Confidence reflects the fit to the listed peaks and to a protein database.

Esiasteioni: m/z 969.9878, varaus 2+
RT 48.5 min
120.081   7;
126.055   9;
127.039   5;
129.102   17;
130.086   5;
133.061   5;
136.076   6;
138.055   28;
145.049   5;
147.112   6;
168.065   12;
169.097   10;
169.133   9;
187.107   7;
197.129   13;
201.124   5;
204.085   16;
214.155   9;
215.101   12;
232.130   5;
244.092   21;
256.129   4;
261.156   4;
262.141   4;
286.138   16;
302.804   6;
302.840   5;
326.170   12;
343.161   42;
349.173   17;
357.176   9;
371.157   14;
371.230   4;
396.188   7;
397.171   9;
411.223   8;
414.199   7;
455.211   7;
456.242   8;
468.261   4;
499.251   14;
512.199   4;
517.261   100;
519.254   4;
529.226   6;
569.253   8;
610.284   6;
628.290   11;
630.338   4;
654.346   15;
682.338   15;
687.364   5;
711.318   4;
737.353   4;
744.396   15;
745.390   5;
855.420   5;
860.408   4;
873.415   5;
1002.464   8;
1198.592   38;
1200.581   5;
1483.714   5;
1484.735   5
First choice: VDQLGDIPVEEGGLPASDK - very strong, 99%
Modified residues: none | Elemental formula: C83H135N21O32 | Theoretical neutral mass: 1937.9582 Da | Mass error: +1.5 ppm | Precursor neutral mass: 1937.961 Da
Peak assignments:
120.081   7 unassigned;
126.055   9 unassigned;
127.039   5 unassigned;
129.102   17 y1-H2O;
130.086   5 y1-NH3;
133.061   5 unassigned;
136.076   6 unassigned;
138.055   28 unassigned;
145.049   5 unassigned;
147.112   6 y1;
168.065   12 unassigned;
169.097   10 internal-PA;
169.133   9 internal-PV-CO;
187.107   7 a2;
197.129   13 internal-PV;
201.124   5 unassigned;
204.085   16 unassigned;
214.155   9 unassigned;
215.101   12 b2;
232.130   5 unassigned;
244.092   21 internal-DQ;
256.129   4 internal-PAS;
261.156   4 unassigned;
262.141   4 y2;
286.138   16 internal-LGD;
302.804   6 unassigned;
302.840   5 unassigned;
326.170   12 internal-DIP;
343.161   42 b3;
349.173   17 y3;
357.176   9 internal-DQL;
371.157   14 internal-PASD;
371.230   4 unassigned;
396.188   7 unassigned;
397.171   9 unassigned;
411.223   8 unassigned;
414.199   7 internal-DQLG;
455.211   7 internal-PVEE;
456.242   8 b4;
468.261   4 unassigned;
499.251   14 y5-H2O;
512.199   4 unassigned;
517.261   100 y5;
519.254   4 unassigned;
529.226   6 unassigned;
569.253   8 internal-PVEEGG;
610.284   6 b6-H2O;
628.290   11 b6;
630.338   4 y6;
654.346   15 unassigned;
682.338   15 unassigned;
687.364   5 y7;
711.318   4 unassigned;
737.353   4 unassigned;
744.396   15 y8;
745.390   5 unassigned;
855.420   5 y9-H2O;
860.408   4 unassigned;
873.415   5 y9;
1002.464   8 y10;
1198.592   38 y12;
1200.581   5 unassigned;
1483.714   5 y15;
1484.735   5 unassigned

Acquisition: The enzyme used for digestion was trypsin. Recorded on Q Exactive HF.